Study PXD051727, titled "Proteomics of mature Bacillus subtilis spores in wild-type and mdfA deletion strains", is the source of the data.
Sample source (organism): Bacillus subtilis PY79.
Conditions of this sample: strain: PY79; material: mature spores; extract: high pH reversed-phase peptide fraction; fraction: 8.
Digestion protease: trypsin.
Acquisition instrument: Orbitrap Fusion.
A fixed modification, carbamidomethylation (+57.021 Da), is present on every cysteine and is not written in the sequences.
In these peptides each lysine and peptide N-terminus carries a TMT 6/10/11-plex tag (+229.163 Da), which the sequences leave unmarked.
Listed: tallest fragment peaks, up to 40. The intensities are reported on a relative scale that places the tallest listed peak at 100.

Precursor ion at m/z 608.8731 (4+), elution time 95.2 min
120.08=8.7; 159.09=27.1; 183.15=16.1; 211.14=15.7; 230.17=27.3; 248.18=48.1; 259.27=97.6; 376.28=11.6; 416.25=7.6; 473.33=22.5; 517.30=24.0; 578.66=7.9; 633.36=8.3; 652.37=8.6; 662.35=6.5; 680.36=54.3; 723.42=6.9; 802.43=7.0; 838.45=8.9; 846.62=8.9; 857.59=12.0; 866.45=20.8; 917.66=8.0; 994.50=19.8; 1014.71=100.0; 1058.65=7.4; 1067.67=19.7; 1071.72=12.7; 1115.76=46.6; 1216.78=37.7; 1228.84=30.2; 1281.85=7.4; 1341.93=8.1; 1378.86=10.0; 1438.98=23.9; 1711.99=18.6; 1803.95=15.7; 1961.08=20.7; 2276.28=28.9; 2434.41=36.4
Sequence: WTYWQPLITPALKK
Chance of being right: 99%
Modifications: only the fixed ones | Molecular formula: C111[13C]12H189N22[15N]3O25 | Calculated monoisotopic mass: 2431.4600 Da | Mass error: +1.3 ppm | Intensity explained: 52% | Backbone bonds with an ion: 12 of 13 | From protein: Uncharacterized protein YjcH (yjcH, O31630) | Position in protein: 225-238 | Species: Bacillus subtilis | Observed mass: 2431.463 Da | Order not fixed by the main ion series: L12-K13
Fragment annotation:
  159.09 imm W
  183.15 int PL-CO
  211.14 int PL
  230.17 intact tag
  376.28 y1
  416.25 b1
  517.30 b2
  652.37 a3
  662.35 b3-H2O
  680.36 b3
  838.45 a4
  846.62 y3
  866.45 b4
  917.66 y4
  994.50 b5
  1014.71 y5
  1115.76 y6
  1228.84 y7
  1341.93 y8
  1438.98 y9